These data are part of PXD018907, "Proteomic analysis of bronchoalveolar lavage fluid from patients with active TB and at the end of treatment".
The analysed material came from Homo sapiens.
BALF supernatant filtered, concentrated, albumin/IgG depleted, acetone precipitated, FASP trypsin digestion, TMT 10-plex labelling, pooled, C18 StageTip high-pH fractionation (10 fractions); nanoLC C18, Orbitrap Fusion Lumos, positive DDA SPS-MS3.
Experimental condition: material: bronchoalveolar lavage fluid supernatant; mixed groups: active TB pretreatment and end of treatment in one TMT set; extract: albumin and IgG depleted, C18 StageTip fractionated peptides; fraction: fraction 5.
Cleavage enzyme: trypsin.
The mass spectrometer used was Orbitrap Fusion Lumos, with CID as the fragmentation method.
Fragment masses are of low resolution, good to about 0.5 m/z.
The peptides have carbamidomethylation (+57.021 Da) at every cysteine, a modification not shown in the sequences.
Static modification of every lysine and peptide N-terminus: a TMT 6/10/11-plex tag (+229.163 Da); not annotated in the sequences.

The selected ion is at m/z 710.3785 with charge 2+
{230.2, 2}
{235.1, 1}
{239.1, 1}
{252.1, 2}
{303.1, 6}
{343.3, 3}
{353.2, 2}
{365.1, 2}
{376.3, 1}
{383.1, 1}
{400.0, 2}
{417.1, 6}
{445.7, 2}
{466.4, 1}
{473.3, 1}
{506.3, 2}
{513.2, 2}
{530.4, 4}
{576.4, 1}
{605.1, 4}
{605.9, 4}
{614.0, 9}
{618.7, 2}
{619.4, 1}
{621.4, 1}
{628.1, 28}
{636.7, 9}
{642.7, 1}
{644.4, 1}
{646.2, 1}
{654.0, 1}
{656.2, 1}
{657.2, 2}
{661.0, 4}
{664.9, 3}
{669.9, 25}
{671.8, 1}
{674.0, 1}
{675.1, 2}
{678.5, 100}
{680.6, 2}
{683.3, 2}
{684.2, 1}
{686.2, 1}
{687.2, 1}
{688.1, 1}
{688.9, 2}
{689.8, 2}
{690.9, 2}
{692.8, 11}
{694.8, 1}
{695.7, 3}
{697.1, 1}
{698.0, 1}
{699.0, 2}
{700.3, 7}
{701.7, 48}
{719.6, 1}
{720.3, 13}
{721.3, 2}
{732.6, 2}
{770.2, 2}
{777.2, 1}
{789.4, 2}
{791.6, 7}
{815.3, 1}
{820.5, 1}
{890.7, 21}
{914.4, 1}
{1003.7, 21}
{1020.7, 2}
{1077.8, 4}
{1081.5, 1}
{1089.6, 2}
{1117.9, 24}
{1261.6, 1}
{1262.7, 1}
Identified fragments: {"303.1": "y2 +HM[Oxidation]", "417.1": "y3 +N", "530.4": "y4 +I", "700.3": "y6 +AV", "343.3": "b1 +I", "506.3": "b2 +Y", "720.3": "b4 +VD", "791.6": "b5 +A", "890.7": "b6 +V", "1003.7": "b7 +I", "1117.9": "b8 +N", "628.1": "b9^2 +H", "701.7": "parent-H2O^2", "721.3": "b4 M+1"}
Best match: IYVDAVINHM[Oxidation]
Confidence in the match: near certain, 99%
Precursor mass error: -0.4 ppm; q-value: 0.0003; Observed mass: 1418.742 Da; Peptide ends: one end was not made by the enzyme; Residues the ladder does not order: V3-D4